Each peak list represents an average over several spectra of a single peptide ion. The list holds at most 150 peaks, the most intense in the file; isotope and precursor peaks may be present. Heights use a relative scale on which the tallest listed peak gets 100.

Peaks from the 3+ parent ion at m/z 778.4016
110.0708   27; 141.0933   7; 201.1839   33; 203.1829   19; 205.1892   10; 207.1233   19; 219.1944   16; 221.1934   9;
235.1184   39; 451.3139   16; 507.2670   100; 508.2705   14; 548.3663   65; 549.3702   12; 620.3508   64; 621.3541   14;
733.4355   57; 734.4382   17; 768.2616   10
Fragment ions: {"451.3139": "y1 +K[iTRAQ8plex]", "548.3663": "y2 +P", "507.2670": "b2 +[iTRAQ8plex]-SD", "620.3508": "b3 +I", "733.4355": "b4 +L", "207.1233": "int PH-28", "235.1184": "int PH", "768.2616": "int PHC[Carbamidomethyl]EED", "110.0708": "imm(H)", "508.2705": "b2 13C", "549.3702": "y2 13C", "621.3541": "b3 13C", "734.4382": "b4 13C"}
Assignment: [iTRAQ8plex]-SDILPHC[Carbamidomethyl]EEDAVDPK[iTRAQ8plex]
Probability: 90%
Chemical formula: C86[13C]14H161N25[15N]2O34S
Monoisotopic mass: 2332.1830 Da
Intensity explained: 83%
Source protein: Chloroplast stem-loop binding protein of 41 kDa b, chloroplastic (CSP41B, Q9SA52)
Location: 170-184

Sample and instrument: The material is from Arabidopsis thaliana. The data were collected using HCD fragmentation.